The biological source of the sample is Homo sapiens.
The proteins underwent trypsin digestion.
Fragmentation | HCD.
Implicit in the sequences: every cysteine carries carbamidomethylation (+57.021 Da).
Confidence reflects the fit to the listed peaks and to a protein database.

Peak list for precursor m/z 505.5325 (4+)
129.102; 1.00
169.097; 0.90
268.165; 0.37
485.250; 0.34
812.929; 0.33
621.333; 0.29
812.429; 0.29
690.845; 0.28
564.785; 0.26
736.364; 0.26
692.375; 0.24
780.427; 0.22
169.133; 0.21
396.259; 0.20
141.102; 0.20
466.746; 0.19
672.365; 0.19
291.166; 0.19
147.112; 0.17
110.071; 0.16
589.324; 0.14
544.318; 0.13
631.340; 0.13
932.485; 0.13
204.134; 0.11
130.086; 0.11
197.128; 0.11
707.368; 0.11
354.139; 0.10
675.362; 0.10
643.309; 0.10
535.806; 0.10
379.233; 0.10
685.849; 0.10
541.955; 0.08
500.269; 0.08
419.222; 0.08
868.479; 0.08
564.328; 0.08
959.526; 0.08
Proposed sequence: KPAVPLKTDHPVM[+15.9949]GIQSGK, probability 99%
Calculated monoisotopic mass: 2018.0983 Da | Explained intensity: 60% | Cleavages seen: 9 of 18 | Organism: Homo sapiens | Precursor neutral mass: 2018.101 Da | Order taken from the database: K1-V4, P5-K7, T8-H10, P11-V12, G14-I15
Fragment ions:
  147.112 y1
  204.134 y2
  291.166 y3
  419.222 y4
  589.324 y6
  736.364 y7
  932.485 y9
  466.746 y9++
  643.309 y12++
  812.429 y15++
  541.955 y15+++
  396.259 b4
  544.318 b10++
  129.102 y1-H2O
  130.086 y1-NH3
  672.365 y7-CH4SO
  780.427 y15-CH4SO++
  379.233 b4-NH3
  535.806 b10-NH3++
  268.165 internal-PAV
  354.139 internal-TDH
  692.375 internal-PLKTDH
  110.071 imm H
  812.929 y15++ iso1